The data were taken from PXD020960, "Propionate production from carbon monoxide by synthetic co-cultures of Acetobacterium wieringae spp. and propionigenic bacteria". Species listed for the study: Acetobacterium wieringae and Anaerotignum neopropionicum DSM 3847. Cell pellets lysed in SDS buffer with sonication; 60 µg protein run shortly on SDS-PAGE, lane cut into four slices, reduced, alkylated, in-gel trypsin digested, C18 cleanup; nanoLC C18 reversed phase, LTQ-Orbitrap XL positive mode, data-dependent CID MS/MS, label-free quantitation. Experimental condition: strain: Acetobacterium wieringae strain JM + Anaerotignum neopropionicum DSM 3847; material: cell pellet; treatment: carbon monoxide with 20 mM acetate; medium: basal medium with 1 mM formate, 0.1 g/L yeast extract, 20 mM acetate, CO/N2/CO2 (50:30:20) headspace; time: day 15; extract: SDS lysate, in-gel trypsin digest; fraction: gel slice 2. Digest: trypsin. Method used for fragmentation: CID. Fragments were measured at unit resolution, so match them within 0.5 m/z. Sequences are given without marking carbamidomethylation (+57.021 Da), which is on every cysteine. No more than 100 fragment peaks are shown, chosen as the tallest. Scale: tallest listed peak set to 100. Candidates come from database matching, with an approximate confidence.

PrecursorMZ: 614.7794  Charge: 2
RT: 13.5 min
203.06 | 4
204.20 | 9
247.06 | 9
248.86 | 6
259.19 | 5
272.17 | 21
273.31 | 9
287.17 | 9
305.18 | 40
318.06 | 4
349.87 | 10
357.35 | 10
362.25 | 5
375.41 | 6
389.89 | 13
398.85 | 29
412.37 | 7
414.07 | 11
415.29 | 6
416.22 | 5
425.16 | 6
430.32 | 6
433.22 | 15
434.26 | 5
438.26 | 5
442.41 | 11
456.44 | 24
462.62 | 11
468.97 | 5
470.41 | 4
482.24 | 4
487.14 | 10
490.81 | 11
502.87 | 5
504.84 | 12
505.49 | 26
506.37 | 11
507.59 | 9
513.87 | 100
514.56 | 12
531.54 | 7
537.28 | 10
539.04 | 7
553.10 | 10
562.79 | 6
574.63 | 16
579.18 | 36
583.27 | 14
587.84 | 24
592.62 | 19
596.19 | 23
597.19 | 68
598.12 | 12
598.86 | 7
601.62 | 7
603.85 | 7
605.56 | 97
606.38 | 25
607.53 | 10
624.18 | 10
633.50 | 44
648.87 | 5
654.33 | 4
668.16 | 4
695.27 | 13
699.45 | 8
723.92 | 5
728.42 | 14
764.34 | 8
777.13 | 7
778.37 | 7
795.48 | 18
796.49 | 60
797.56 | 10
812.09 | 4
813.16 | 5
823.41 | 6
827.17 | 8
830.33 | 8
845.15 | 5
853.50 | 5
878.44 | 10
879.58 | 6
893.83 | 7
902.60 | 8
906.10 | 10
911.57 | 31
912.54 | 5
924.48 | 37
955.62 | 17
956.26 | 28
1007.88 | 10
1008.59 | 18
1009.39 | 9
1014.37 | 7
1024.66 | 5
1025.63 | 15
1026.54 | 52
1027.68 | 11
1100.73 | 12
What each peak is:
| m/z | ion |
|---|---|
| 204.20 | y2 |
| 305.18 | y3 |
| 505.49 | y5 |
| 633.50 | y6 |
| 796.49 | y7 |
| 911.57 | y8 |
| 456.44 | y8 2+ |
| 1026.54 | y9 |
| 513.87 | y9 2+ |
| 579.18 | y10 2+ |
| 203.06 | b2 |
| 433.22 | b4 |
| 596.19 | b5 |
| 795.48 | b7 |
| 924.48 | b8 |
| 1025.63 | b9 |
| 287.17 | y3-H2O |
| 1008.59 | b9-NH3 or y9-H2O |
| 605.56 | p-H2O 2+ |
| 506.37 | y5 isotope |
| 797.56 | y7 isotope |
| 912.54 | y8 isotope |
| 1027.68 | y9 isotope |
Possible sequences: {"AMDDYKAETGK": 0.99}
Chemical formula: C51H81N13O20S | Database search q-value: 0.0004 | Protein's organism: Anaerotignum neopropionicum